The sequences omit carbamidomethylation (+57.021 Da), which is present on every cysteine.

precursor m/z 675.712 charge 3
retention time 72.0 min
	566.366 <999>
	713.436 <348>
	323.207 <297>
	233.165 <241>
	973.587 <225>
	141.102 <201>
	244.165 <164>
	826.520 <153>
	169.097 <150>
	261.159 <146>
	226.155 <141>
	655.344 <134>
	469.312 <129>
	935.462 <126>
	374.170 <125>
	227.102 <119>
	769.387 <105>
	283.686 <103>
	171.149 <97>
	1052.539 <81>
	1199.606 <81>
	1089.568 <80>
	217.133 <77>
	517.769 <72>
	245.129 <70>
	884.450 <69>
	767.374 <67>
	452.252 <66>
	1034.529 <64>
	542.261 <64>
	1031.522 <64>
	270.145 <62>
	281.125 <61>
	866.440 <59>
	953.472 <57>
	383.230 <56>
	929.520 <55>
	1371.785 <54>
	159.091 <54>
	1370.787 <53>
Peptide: PAPEFLGGPSVFLFPPKPK
Estimated confidence: 99%
Calculated monoisotopic mass: 2024.1135 Da
Share of listed intensity explained: 85%
Cleavages seen: 12 of 18
Protein: Immunoglobulin heavy constant gamma 4 (IGHG4, P01861)
Organism: Homo sapiens
Neutral mass: 2024.114 Da
Residues whose order the peaks leave open: P1-A2, P3-F5, P16-K17, P18-K19
Fragment assignments: 141.102 (a2) | 169.097 (b2) | 217.133 (int(FP-CO)) | 226.155 (y2-H2O) | 227.102 (int(PE)) | 233.165 (int(FL-CO)) | 244.165 (y2) | 245.129 (int(FP)) | 261.159 (int(FL)) | 283.686 (y5++) | 323.207 (int(PPK)) | 374.170 (int(PEF)) | 469.312 (y4) | 542.261 (b5) | 566.366 (y5) | 655.344 (b6) | 713.436 (y6) | 769.387 (b8) | 826.520 (y7) | 866.440 (b9) | 935.462 (b10-H2O) | 953.472 (b10) | 973.587 (y8) | 1034.529 (b11-H2O) | 1052.539 (b11) | 1199.606 (b12) | 1370.787 (y13) | 1371.785 (y13 isotope)

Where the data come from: The biological material was derived from Homo sapiens. Recorded for this sample: material: serum antibodies; clinical group: pemphigus; extract: desmoglein affinity-purified (bound) fraction; method: LC-MS/MS, Q Exactive Plus. Fragmentation mode: HCD.